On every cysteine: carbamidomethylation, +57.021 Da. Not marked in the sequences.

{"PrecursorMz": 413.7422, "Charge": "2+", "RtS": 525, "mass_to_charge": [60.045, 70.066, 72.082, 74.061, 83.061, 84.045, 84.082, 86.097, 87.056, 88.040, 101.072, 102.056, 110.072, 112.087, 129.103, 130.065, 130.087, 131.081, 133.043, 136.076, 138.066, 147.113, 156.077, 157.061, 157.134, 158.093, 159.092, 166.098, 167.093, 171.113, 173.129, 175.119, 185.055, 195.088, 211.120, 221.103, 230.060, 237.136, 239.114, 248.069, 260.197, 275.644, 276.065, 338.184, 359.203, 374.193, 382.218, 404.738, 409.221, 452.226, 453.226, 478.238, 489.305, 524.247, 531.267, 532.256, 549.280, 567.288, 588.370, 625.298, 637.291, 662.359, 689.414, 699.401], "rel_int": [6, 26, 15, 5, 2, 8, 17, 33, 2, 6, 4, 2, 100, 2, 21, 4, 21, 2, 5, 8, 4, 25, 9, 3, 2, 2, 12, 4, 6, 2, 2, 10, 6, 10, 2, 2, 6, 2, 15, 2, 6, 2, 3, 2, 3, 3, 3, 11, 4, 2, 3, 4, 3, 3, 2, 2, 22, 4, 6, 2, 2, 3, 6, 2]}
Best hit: HTVASALK
Posterior probability: 99%
Formula: C36H63N11O11
Error: -1.2 ppm
Intensity explained: 65%
Cleavages seen: 6 of 7
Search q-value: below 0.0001
Precursor neutral mass: 825.470 Da
Order taken from the database: S5-A6
Ion assignments:
- 147.113: y1
- 260.197: y2
- 489.305: y5
- 588.370: y6
- 689.414: y7
- 239.114: b2
- 338.184: b3
- 409.221: b4
- 567.288: b6
- 129.103: y1-H2O
- 130.087: y1-NH3
- 221.103: b2-H2O
- 478.238: b5-H2O
- 549.280: b6-H2O
- 662.359: b7-H2O
- 211.120: a2
- 404.738: p-H2O++
- 171.113: VA internal
- 60.045: imm. S
- 72.082: imm. V
- 74.061: imm. T
- 84.082: imm. K-NH3
- 86.097: imm. L/I
- 110.072: imm. H

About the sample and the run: Peptides were generated by digestion with trypsin. The peptide ions were fragmented by HCD.